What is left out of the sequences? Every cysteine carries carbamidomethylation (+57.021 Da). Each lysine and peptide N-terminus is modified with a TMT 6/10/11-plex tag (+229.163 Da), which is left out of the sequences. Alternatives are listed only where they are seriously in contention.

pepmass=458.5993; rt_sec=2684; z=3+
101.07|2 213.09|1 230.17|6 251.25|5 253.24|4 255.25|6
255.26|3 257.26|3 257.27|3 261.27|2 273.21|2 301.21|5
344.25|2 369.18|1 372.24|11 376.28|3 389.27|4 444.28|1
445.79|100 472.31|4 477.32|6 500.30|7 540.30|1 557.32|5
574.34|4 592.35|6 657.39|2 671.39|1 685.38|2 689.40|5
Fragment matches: 376.28 y1 +K; 477.32 y2 +T; 592.35 y3 +D; 689.40 y4 +P; 301.21 b1 +A; 372.24 b2 +A; 500.30 b3 +Q; 557.32 b4 +G; 685.38 b5 +Q; 574.34 y3-H2O; 671.39 y4-H2O; 540.30 b4-NH3; 273.21 a1; 344.25 a2; 472.31 a3; 657.39 a5; 101.07 immonium Q; 230.17 intact tag
Shortlist:
#1 AAQGQPDTK [99%]
Calculated mass: 1372.7716 Da; Bond coverage: 8 of 8; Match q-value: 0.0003; Neutral mass: 1372.776 Da; Stretches of unproven order: none

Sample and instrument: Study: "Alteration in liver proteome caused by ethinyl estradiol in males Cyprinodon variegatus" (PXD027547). The origin of the sample is Cyprinodon variegatus. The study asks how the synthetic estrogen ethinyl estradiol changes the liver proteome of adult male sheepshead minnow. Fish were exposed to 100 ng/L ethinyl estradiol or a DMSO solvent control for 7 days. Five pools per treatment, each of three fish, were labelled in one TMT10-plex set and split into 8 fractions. Recorded for this sample: run type: fraction series; material: liver; sex: male; TMT mix: 5 ethinyl estradiol 100 ng/L pools and 5 solvent control (DMSO) pools; time: 7 days exposure. The proteins had been digested by trypsin. Run on LTQ Orbitrap Elite.